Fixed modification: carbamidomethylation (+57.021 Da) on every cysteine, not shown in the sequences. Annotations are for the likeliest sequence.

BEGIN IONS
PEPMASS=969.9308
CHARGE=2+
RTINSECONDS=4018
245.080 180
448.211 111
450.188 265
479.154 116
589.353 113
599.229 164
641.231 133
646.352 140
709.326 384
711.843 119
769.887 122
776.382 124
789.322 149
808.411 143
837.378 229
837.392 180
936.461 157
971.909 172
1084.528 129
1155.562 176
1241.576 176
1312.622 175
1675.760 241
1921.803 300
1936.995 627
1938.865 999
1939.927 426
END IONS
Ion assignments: b4-NH3 479.154, y5 709.326, y6 837.378, y7 936.461, y10 1241.576, y11 1312.622, y14-H2O 1675.760
Sequence: MNSYMASAFVQYQENR
Est. probability: 0.90
Other candidates: -
Calculated monoisotopic mass: 1937.8400 Da
Mass error: +3.6 ppm
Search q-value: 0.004
Precursor neutral mass: 1937.847 Da
Residues the ladder does not order: M1-M5, S7-F9, Y12-R16

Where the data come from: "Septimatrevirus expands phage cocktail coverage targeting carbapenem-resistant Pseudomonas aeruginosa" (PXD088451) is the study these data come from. Digestion of the proteins employed trypsin. Acquisition was done on timsTOF HT.